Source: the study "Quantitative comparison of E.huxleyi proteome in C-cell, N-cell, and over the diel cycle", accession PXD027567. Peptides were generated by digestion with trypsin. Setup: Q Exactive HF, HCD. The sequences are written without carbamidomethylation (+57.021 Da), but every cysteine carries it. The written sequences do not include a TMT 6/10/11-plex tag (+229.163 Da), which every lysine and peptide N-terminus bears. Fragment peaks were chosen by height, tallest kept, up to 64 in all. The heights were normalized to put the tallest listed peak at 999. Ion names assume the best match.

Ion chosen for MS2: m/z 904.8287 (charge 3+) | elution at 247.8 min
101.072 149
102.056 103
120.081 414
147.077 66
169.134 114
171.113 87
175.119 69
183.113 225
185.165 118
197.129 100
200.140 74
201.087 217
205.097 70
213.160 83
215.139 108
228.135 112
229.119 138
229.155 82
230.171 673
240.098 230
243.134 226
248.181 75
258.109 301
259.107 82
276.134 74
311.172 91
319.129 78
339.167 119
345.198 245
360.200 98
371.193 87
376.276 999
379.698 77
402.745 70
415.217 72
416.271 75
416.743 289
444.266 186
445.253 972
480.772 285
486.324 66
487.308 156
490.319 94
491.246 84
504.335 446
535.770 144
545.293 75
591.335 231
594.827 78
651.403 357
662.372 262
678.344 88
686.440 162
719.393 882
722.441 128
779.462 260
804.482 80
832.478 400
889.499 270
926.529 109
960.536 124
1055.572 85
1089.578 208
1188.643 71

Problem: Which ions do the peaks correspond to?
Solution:
- y1, 376.276
- y2, 504.335
- y3, 651.403
- y4, 722.441
- y5, 779.462
- y6, 926.529
- y7, 1055.572
- b1, 345.198
- b2, 444.266
- b3, 591.335
- b4, 662.372
- b5, 719.393
- b6, 832.478
- b7, 889.499
- b8, 960.536
- b9, 1089.578
- b10, 1188.643
- y2-H2O, 486.324
- y2-NH3, 487.308
- a2, 416.271
- a6, 804.482
- internal GI, 171.113
- internal VL-CO, 185.165
- internal QV-CO, 200.140
- internal AE, 201.087
- internal FG, 205.097
- internal VL, 213.160
- internal LE-CO, 215.139
- internal QV, 228.135
- internal EV, 229.119
- internal EQ-H2O, 240.098
- internal LE, 243.134
- internal EQ, 258.109
- internal FQ, 276.134
- internal LEQ, 371.193
- imm. Q, 101.072
- imm. E, 102.056
- imm. F, 120.081
- tag ion, 230.171

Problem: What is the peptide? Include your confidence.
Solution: DVFAGIGAEVLEQVEFGAFQK
Match probability: 99%

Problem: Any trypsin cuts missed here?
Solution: The peptide contains none.